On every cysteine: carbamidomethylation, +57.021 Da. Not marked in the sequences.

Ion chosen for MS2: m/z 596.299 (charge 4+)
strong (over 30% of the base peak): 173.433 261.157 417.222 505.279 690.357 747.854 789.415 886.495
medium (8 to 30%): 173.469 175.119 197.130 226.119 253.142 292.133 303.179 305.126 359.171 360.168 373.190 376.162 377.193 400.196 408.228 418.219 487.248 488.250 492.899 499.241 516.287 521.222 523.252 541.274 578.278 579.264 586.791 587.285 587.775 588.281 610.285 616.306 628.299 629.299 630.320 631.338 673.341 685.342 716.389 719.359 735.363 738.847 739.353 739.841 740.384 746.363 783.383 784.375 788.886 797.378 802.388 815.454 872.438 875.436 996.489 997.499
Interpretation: unknown
Precursor neutral mass: 2381.167 Da

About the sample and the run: Biological source: Fusobacterium nucleatum subsp. nucleatum ATCC 23726. Sample conditions: strain: ATCC 23726. Enzyme: trypsin. Run on Orbitrap Fusion, fragmented with HCD.